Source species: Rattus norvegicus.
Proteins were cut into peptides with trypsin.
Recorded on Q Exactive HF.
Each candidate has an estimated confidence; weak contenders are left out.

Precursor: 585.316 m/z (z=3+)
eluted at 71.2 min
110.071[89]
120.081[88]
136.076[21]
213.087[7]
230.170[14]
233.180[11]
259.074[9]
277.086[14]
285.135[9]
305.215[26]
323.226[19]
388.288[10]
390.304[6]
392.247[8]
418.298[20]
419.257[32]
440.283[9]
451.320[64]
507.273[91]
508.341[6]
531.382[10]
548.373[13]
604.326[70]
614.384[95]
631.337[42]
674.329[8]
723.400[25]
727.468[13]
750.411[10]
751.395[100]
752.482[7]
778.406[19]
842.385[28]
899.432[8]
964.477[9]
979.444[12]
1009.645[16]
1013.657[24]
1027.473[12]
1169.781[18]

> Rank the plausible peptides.
[TMTpro]-SDPFM[Oxidation]EIYK[TMTpro]
Confidence: very strong

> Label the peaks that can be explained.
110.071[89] unknown
120.081[88] immonium F
136.076[21] immonium Y
213.087[7] int. DP
230.170[14] unknown
233.180[11] unknown
259.074[9] int. M[Oxidation]E-H2O
277.086[14] int. M[Oxidation]E
285.135[9] unknown
305.215[26] tag ion
323.226[19] unknown
388.288[10] unknown
390.304[6] unknown
392.247[8] b_1
418.298[20] unknown
419.257[32] unknown
440.283[9] unknown
451.320[64] y_1
507.273[91] b_2
508.341[6] unknown
531.382[10] unknown
548.373[13] unknown
604.326[70] b_3
614.384[95] y_2
631.337[42] unknown
674.329[8] unknown
723.400[25] a_4
727.468[13] y_3
750.411[10] unknown
751.395[100] b_4
752.482[7] unknown
778.406[19] unknown
842.385[28] unknown
899.432[8] unknown
964.477[9] unknown
979.444[12] unknown
1009.645[16] unknown
1013.657[24] unknown
1027.473[12] b_6
1169.781[18] unknown

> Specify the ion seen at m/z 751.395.
m/z 751.395 corresponds to b_4, i.e. the first 4 residues (SDPF), charge 1+.

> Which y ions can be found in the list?
y1, y2 and y3.